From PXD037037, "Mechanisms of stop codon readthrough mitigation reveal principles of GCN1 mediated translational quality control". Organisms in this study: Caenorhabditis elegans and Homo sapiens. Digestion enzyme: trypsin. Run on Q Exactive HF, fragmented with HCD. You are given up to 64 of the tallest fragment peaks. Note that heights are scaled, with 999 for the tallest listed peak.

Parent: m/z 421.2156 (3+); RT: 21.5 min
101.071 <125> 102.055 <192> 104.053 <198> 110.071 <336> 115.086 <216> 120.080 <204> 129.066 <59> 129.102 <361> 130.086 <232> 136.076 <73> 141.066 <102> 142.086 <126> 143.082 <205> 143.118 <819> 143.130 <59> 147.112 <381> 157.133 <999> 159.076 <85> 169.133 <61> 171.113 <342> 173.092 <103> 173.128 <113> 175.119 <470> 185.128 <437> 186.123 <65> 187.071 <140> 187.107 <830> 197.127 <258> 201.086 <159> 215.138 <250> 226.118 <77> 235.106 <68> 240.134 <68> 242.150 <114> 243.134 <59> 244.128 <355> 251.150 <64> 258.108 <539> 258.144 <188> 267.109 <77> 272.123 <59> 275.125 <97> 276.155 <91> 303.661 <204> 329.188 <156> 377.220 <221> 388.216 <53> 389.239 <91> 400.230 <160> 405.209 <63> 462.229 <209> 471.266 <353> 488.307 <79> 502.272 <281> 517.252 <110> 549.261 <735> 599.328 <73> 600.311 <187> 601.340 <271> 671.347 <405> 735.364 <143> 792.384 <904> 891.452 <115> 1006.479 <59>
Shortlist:
* LAADVGK[Carboxymethyl]SGTER (0.75)
* other (0.25)
Peak annotations: {"a2": 157.133, "y7": 792.384, "y5": 549.261, "internal-AAD": 258.108, "y1": 175.119, "b2": 185.128, "y4": 462.229, "immonium E": 102.055, "y6": 735.364, "y8": 891.452, "y3": 405.209, "y9": 1006.479, "internal-DVG": 272.123}